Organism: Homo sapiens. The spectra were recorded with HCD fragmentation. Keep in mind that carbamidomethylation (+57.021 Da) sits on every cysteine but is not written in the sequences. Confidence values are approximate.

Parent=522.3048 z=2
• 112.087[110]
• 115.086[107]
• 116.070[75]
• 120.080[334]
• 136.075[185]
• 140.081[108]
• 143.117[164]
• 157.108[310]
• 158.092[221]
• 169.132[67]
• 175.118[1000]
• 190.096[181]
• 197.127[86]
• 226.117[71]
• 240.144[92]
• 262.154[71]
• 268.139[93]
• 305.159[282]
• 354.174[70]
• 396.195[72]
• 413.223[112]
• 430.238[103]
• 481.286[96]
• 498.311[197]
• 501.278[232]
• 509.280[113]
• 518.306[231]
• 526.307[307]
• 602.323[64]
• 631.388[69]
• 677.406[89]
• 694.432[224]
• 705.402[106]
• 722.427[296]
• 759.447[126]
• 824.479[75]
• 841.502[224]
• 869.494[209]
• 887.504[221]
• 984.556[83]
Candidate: RQQIPVFR (very high)
Mods: none
Mass error: -8.2 ppm
Explained intensity: 76%
Cleavages seen: 6 of 7
Protein match: Omega-amidase NIT2 (NIT2, Q9NQR4)
Residues: 255-262
Species: Homo sapiens
Precursor neutral mass: 1042.595 Da
Residues the ladder does not order: P5-V6
Explained peaks: [(112.087, "R-NH3 immonium"), (120.080, "F immonium"), (157.108, "y1-H2O+"), (158.092, "y1-NH3+"), (169.132, "internal PV-CO"), (175.118, "y1+"), (197.127, "internal PV"), (268.139, "b2-NH3+"), (305.159, "y2-NH3+"), (396.195, "b3-NH3+"), (413.223, "b3+"), (498.311, "a4+"), (501.278, "y4-NH3+"), (509.280, "b4-NH3+"), (518.306, "y4+"), (526.307, "b4+"), (631.388, "y5+"), (694.432, "a6+"), (705.402, "b6-NH3+"), (722.427, "b6+"), (759.447, "y6+"), (841.502, "a7+"), (869.494, "b7+"), (887.504, "y7+")]